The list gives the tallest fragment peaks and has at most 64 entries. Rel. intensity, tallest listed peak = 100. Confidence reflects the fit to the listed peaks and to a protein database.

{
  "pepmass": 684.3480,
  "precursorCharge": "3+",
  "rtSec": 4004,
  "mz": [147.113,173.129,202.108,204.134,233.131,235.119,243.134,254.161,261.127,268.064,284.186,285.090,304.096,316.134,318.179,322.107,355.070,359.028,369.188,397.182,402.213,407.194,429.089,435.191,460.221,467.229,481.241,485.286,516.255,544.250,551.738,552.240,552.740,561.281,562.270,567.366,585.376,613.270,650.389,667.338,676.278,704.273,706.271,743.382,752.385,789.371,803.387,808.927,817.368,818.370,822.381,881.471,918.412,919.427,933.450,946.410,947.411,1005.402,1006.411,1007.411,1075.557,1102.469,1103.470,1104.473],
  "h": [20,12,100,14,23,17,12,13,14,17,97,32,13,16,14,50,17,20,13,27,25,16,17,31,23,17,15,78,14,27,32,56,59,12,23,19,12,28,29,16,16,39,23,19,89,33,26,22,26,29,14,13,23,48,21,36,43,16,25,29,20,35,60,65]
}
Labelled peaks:
y1+: 147.113
y2+: 204.134
b3-H2O+: 304.096
y3+: 318.179
b3+: 322.107
a4+: 407.194
b4+: 435.191
y4+: 481.241
y6+: 667.338
y14-H2O++: 743.382
y14++: 752.385
y15++: 808.927
y8+: 881.471
y10+: 1075.557
Putative peptide: SSM[Oxidation]IIPSMIGHTISVYNGK
Chance of being right: 99%
Alternatives: -
Bond coverage: 10 of 18 | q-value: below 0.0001 | Residues whose order the peaks leave open: S1-M3, P6-I9, G10-H11, T12-I13, S14-V15

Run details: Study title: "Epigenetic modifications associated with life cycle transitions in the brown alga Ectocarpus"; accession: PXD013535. Taxon: Ectocarpus siliculosus. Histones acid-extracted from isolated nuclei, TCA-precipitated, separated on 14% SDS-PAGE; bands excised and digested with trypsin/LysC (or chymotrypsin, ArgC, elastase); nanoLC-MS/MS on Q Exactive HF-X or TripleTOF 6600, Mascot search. Experimental condition: strain: Ec32; material: histones from isolated nuclei; extract: acid-extracted histones, SDS-PAGE gel band, protease digest. The peptides come from proteins digested with trypsin. Measured on Q Exactive HF-X (HCD).